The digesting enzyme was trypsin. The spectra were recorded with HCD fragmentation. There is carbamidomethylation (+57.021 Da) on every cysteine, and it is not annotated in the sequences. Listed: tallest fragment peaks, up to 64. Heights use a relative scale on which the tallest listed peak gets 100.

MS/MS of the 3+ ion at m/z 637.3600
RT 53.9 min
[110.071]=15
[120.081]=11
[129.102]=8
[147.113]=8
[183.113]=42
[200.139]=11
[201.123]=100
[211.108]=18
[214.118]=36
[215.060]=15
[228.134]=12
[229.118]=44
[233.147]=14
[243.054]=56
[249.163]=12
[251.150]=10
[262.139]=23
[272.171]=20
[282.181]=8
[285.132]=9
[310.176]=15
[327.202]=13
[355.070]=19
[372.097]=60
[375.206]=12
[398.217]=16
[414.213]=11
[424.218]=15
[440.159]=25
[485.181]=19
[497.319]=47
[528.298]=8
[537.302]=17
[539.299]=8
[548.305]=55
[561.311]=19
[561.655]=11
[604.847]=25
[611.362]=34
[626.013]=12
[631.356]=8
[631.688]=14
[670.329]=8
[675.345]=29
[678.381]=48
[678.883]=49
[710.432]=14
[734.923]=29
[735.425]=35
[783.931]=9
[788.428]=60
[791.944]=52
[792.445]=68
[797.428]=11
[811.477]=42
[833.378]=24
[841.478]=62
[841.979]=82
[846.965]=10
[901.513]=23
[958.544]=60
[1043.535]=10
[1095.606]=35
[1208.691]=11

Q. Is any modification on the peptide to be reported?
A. No, none to report.

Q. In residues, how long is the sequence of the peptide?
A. 16 amino acid residues.

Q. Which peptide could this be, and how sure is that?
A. EVVNLFLHFTVNPKPR (99%)

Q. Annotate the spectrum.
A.
y2	272.171
y4	497.319
y4^2	249.163
y5	611.362
y6	710.432
y7	811.477
y8	958.544
y9	1095.606
y9^2	548.305
y10	1208.691
y10^2	604.847
y11^2	678.381
y12^2	734.923
y13^2	791.944
y13^3	528.298
y14^2	841.478
b2	229.118
y9-H2O^2	539.299
b2-H2O	211.108
b3-H2O	310.176
b4-H2O	424.218
b5-H2O	537.302
a2	201.123
precursor-H2O^3	631.356
precursor-NH3^3	631.688
int(NL-CO)	200.139
int(VN)	214.118
int(NL)	228.134
int(LH)	251.150
int(HF)	285.132
int(VNL)	327.202
int(FLH)	398.217
immonium H	110.071
immonium F	120.081
y11^2 M+1	678.883
y12^2 M+1	735.425
y13^2 M+1	792.445
y14^2 M+1	841.979